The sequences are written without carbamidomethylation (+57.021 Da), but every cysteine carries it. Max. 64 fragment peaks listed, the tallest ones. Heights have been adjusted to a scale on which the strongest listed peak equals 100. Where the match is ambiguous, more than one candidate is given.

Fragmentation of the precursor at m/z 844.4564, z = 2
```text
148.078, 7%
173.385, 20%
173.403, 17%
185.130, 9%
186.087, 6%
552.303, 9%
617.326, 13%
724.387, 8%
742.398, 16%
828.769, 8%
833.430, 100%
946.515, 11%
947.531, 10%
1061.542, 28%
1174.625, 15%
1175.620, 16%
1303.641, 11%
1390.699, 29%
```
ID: IAISELDIPNAFATGR, 90%
Chemical formula: C75H122N20O24; Calculated monoisotopic mass: 1686.8941 Da; Mass error: +2.5 ppm; Explained intensity: 72%; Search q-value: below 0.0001; Protein match: Protease HtpX homolog (htpX, A0A0D8FRW7); Position in protein: 98-113; Observed mass: 1686.898 Da; Residues the ladder does not order: I1-A2, S4-E5, P9-R16
Labelled peaks:
833.430: y8+
946.515: y9+
1061.542: y10+
1174.625: y11+
1390.699: y13+
185.130: b2+
742.398: b7+
724.387: b7-H2O+
186.087: internal-NA
1175.620: y11+ isotope

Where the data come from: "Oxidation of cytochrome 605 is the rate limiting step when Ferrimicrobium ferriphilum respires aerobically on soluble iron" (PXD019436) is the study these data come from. Sample species: Ferrimicrobium acidiphilum DSM 19497. The sample: run type: fraction series; strain: DSM 19497; material: cells; fraction: basic reverse phase fraction 01. Proteins were cut into peptides with trypsin. Instrument = Orbitrap Fusion; fragmentation = HCD.